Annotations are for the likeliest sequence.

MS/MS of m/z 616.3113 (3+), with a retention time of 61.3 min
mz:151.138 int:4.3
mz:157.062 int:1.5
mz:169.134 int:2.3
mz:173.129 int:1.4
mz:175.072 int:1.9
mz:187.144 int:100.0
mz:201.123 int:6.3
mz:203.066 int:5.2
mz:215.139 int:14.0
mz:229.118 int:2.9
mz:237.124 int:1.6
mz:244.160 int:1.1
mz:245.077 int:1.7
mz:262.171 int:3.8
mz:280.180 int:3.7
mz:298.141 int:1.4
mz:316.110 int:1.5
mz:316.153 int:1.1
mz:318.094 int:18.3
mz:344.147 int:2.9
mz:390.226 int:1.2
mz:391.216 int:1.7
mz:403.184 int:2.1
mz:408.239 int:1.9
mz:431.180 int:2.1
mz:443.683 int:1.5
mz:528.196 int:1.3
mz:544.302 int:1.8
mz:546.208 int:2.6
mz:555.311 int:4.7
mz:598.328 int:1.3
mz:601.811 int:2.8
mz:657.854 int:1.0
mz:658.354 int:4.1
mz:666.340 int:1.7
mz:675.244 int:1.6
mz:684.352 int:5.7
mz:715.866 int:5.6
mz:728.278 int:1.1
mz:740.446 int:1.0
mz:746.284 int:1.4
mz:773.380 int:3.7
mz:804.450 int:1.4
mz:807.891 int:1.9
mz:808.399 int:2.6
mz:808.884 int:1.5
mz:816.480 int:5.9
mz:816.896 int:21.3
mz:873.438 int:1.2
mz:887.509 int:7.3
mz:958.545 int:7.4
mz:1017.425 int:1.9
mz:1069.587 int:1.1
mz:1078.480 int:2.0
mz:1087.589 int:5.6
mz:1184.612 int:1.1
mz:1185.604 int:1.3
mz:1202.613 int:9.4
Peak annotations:
187.144,a2
816.896,y14++
318.094,int SDD
215.139,b2
1202.613,y10
958.545,y8
887.509,y7
201.123,int LS
684.352,y5
715.866,y12++
1087.589,y9
203.066,int SD
555.311,y4
151.138,y1
658.354,y11++
262.171,y2-H2O
280.180,y2
773.380,y13++
344.147,int DDL
229.118,int DL
601.811,y10++
808.399,y14-H2O++ 13C
431.180,int LSDD
175.072,int SD-CO
807.891,y14-H2O++
408.239,y3
544.302,y9++
245.077,int DE
391.216,y3-NH3
666.340,y5-H2O
173.129,int LS-CO
298.141,int LSD-H2O
390.226,y3-H2O
873.438,y15++
316.153,int LSD
1184.612,y10-H2O
1069.587,y9-H2O
Peptide call: TLSDDLDEAAK(+4.03)EFQEK(+4.03) (prob. 99%)
Mods: a SILAC label on K11 and a SILAC label on K16
Calculated mass: 1845.9084 Da
Error: +2.0 ppm
Matched intensity: 88%
Bonds covered: 14 of 15
Taxon: Homo sapiens
Measured neutral mass: 1845.912 Da

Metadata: Organism: Homo sapiens. Experimental condition: strain: HAP1; material: cells; dose: 5 µM; time: 4 hours; extract: diGly (ubiquitin remnant) peptide enrichment. The proteins underwent trypsin digestion. MS2 spectra: HCD, acquired on Q Exactive Plus.